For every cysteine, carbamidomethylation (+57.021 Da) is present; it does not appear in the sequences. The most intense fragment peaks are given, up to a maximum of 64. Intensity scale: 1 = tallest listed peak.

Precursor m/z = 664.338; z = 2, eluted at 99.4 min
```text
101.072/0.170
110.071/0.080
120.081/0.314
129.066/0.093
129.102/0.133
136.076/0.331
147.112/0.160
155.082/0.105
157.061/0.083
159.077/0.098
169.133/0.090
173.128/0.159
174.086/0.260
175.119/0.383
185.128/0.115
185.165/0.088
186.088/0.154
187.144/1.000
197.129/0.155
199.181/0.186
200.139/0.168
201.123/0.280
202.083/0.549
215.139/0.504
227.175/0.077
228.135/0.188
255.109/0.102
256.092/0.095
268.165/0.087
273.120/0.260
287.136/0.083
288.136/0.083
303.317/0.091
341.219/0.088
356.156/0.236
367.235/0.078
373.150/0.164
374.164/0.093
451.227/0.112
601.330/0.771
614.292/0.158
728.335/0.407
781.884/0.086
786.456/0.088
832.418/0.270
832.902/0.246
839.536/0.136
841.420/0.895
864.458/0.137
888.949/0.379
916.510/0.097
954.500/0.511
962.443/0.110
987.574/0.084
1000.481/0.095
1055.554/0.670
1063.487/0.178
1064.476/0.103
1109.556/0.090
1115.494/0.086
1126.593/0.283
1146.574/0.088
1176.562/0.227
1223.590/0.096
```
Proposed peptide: NSATILNYFER, 99%
Molecular formula: C59H90N16O19
Bonds covered: 8 of 10
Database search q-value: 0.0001
Neutral mass: 1326.661 Da
Fragment assignments:
y1 175.119
y3 451.227
y4 614.292
y5 728.335
y6 841.420
y7 954.500
y8 1055.554
y9 1126.593
b2 202.083
b3 273.120
b4 374.164
y2-NH3 287.136
y9-NH3 1109.556
b3-H2O 255.109
b3-NH3 256.092
b4-H2O 356.156
a2 174.086
SA internal 159.077
TI-CO internal 187.144
TI-H2O internal 197.129
IL-CO internal 199.181
LN-CO internal 200.139
TI internal 215.139
IL internal 227.175
LN internal 228.135
ILN internal 341.219
F immonium 120.081
Y immonium 136.076

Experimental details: The proteins were cleaved with trypsin. Fragmentation = HCD.